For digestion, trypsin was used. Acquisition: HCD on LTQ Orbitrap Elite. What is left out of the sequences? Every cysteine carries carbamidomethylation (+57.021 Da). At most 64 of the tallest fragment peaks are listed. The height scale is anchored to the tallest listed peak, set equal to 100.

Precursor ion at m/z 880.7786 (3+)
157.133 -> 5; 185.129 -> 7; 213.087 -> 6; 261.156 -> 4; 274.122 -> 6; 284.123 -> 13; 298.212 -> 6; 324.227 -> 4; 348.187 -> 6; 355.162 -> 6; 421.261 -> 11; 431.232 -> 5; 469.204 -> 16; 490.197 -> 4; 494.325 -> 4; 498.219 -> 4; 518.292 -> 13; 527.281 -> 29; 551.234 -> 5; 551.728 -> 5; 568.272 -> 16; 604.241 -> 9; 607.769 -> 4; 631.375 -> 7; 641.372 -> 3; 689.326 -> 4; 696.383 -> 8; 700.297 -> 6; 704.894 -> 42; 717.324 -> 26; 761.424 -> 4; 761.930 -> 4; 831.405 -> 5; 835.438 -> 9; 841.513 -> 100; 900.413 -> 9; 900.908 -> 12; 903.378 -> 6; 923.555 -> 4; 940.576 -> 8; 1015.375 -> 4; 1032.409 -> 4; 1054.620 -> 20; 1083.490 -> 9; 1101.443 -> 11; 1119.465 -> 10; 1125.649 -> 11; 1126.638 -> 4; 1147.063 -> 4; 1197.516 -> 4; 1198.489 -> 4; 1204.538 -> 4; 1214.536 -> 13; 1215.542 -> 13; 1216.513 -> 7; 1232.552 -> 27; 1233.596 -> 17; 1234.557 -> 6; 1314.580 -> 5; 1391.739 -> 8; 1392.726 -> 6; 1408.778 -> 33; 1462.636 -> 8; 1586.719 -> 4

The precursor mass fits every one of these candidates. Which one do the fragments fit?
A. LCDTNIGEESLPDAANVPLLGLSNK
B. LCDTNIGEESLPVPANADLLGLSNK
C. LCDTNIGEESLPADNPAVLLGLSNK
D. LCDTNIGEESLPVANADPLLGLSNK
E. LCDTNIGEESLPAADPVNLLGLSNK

It is A, LCDTNIGEESLPDAANVPLLGLSNK.

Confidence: confident, 99%
Peak labels: 213.09 [internal PD], 261.16 [y2], 274.12 [b2], 284.12 [internal PDA], 324.23 [internal PLL], 348.19 [y3], 355.16 [internal PDAA], 421.26 [y8(2+)], 469.20 [internal PDAAN], 490.20 [b4], 518.29 [y5], 568.27 [internal PDAANV], 604.24 [b5], 631.38 [y6], 689.33 [a6], 696.38 [y14-17(2+)], 700.30 [b6-17], 704.89 [y14(2+)], 717.32 [b6], 761.42 [y15(2+)], 761.93 [y15(2+) iso1], 841.51 [y8], 903.38 [b8], 923.56 [y9-17], 940.58 [y9], 1054.62 [y10], 1101.44 [b10-18], 1119.47 [b10], 1125.65 [y11], 1214.54 [b11-18], 1215.54 [b11-17], 1232.55 [b11], 1391.74 [y14-17], 1408.78 [y14], 1586.72 [b15]